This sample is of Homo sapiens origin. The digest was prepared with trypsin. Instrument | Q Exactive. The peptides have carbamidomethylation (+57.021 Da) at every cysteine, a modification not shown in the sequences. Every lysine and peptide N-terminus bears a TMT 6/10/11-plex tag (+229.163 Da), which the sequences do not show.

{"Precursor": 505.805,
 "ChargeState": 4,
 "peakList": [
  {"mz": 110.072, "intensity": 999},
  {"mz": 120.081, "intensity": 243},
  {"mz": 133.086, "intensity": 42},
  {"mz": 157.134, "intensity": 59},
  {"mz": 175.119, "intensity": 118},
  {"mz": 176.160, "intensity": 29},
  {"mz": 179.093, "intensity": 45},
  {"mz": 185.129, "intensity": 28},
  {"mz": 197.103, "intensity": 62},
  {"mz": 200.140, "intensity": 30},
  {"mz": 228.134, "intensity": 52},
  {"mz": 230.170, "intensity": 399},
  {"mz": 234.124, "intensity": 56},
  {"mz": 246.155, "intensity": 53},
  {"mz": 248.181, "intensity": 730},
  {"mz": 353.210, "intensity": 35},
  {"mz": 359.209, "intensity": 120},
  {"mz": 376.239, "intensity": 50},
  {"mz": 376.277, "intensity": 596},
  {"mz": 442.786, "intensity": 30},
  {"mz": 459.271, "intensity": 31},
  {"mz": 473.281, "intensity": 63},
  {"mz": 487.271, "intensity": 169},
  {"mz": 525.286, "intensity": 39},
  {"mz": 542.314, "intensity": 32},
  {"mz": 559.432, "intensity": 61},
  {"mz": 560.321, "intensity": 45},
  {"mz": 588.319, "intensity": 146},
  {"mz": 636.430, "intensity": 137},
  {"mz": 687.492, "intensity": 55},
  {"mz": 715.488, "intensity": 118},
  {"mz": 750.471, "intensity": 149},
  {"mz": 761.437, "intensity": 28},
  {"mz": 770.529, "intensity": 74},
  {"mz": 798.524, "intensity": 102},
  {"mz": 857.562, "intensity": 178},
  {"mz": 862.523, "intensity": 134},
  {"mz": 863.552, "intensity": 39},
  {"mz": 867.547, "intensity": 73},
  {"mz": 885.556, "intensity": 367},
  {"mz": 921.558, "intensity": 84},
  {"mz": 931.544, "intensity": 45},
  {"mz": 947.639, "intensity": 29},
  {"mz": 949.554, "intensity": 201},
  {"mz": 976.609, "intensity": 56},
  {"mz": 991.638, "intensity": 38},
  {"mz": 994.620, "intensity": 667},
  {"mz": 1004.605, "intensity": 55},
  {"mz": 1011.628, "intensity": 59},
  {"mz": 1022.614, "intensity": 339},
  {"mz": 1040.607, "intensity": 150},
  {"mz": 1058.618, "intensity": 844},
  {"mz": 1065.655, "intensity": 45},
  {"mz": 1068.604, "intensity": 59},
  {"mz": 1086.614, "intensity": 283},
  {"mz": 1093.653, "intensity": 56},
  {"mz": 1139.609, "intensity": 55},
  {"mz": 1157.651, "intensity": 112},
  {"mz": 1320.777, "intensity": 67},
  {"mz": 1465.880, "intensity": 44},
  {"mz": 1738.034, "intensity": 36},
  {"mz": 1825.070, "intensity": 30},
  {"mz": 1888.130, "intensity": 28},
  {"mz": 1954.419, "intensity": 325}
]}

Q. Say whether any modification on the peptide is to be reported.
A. Yep: oxidation on M4.

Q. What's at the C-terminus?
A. That is lysine (K).

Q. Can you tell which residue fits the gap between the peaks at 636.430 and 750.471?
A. The two peaks differ by 114.041; this matches asparagine (N), residue mass 114.043.

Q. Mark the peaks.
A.
376.28 → y1
636.43 → y3
750.47 → y4
863.55 → y5
715.49 → b3
862.52 → b4
949.55 → b5
1086.61 → b6
1157.65 → b7
798.52 → b4-CH4SO
885.56 → b5-CH4SO
931.54 → b5-H2O
1022.61 → b6-CH4SO
1068.60 → b6-H2O
1093.65 → b7-CH4SO
1320.78 → b9-CH4SO
559.43 → a1
687.49 → a3
921.56 → a5
1058.62 → a6
110.07 → immonium H
120.08 → immonium F
230.17 → cleaved tag

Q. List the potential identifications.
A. KGAM[Oxidation]SHALNFIK
Match probability: 0.99

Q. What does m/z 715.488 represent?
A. m/z 715.488 represents b3, namely the first 3 residues (KGA), charge 1+.

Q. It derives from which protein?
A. Villin-1 (VIL1, P09327), residues 309 to 320.

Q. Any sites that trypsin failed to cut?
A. Yes; the enzyme missed 1, after K1.